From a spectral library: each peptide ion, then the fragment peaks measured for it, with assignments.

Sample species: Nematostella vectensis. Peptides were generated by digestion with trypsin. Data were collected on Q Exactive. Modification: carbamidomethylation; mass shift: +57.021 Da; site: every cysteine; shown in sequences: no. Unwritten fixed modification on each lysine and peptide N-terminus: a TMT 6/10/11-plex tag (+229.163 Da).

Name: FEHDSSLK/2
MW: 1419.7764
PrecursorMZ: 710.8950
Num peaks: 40
100.102 3
110.071 9 immonium H
158.136 18
176.159 20
188.159 12
230.169 100 intact tag
248.180 5
253.092 4 int. HD
349.243 18 a1
376.275 44 y1
377.237 30 b1
458.258 7 y6^2
478.285 16 a2
489.358 14 y2
506.280 49 b2
576.390 14 y3
615.343 12 a3
643.338 17 b3
663.421 68 y4
758.365 63 b4
778.448 30 y5
845.396 11 b5
904.433 4 a6
914.416 9 b6-H2O
915.506 33 y6
932.428 10 b6
1017.517 7 a7
1026.540 3 y7-H2O
1027.502 5 b7-H2O
1044.549 17 y7
1045.510 10 b7
1063.522 8
1106.522 5
1191.618 18
1227.622 3
1233.634 3
1244.641 4
1245.633 22
1262.654 58
1402.768 17
Conf.: very high, 99%